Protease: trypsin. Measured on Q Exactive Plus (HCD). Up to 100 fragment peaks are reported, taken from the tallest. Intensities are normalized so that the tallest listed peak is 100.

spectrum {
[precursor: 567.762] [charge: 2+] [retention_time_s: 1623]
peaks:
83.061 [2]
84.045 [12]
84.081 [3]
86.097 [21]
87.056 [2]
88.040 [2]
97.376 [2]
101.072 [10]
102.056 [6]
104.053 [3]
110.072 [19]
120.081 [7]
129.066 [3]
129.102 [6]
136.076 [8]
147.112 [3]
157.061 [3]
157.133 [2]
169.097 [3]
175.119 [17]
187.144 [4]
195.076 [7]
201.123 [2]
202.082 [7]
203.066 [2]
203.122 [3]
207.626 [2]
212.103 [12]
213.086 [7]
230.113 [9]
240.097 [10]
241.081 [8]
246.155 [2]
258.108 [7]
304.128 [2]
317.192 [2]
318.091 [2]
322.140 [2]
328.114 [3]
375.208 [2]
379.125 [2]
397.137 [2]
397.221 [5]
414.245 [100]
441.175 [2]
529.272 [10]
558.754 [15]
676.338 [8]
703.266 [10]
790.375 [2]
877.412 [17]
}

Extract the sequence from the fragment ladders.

Precursor neutral mass is 1133.509 Da (m/z 567.762, charge state 2+).

y ions, from the C-terminus, starting at water plus a proton (19.018):
y1 175.119: +156.101 = R
y2 246.155: +71.036 = A
y3 317.192: +71.037 = A
y4 414.245: +97.053 = P
y5 529.272: +115.027 = D
y6 676.338: +147.066 = F
y7 790.375: +114.037 = N
y8 877.412: +87.037 = S
Interval from the last y ion to the full peptide (MH+): 257.10 = a gap consistent with A + W, or E + Q

What the steps support is <257.10>SNFDPAAR; they leave the rest open.

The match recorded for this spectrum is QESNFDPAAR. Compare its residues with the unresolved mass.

- QE: calculated 257.101, observed 257.10
Calculated mass 1133.510 Da; observed 1133.509 Da.

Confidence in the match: almost certain, 99%
Fragment matches:
175.119 y1
246.155 y2
317.192 y3
414.245 y4
529.272 y5
676.338 y6
790.375 y7
877.412 y8
258.108 b2
397.221 y4-NH3
240.097 b2-H2O
241.081 b2-NH3
328.114 b3-NH3
441.175 b4-H2O
703.266 b6-H2O
101.072 a1
230.113 a2
558.754 precursor-H2O 2+
169.097 internal-PA
202.082 internal-SN
213.086 internal-DP
84.045 E-H2O immonium
87.056 N immonium
88.040 D immonium
102.056 E immonium
120.081 F immonium